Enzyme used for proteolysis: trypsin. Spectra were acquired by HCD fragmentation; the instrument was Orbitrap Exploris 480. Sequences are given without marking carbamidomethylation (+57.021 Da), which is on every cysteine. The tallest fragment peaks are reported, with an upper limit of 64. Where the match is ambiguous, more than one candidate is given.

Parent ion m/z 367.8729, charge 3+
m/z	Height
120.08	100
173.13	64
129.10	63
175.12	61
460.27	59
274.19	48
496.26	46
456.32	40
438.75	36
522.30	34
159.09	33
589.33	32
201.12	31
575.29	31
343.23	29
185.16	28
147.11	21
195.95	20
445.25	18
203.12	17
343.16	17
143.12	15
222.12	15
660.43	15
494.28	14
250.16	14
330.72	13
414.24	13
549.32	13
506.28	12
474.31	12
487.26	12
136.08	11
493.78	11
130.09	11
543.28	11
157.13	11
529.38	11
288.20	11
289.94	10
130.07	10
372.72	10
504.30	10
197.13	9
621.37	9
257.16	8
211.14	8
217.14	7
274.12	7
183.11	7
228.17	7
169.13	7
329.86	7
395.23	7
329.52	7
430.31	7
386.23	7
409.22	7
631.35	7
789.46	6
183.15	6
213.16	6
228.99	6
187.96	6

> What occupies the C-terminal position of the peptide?
R, that is, arginine.

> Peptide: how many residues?
It contains 9 residues.

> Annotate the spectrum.
175.12 is y1 +R | 274.19 is y2 +V | 460.27 is y3 +W | 575.29 is y4 +D | 228.17 is b2 +VK | 414.24 is b4 +GE | 257.16 is y2-17 | 222.12 is y3-17^2 | 211.14 is b2-17 | 159.09 is imm. W

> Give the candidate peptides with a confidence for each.
- VKGEIDWVR	confident, 98%

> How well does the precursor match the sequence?
Calculation gives m/z 367.8732, hence an error of -0.9 ppm.

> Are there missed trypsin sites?
The enzyme failed to cut after K2, giving a count of 1.

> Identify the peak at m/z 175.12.
The m/z 175.12 peak is y1, meaning the last residue (R), charge 1+.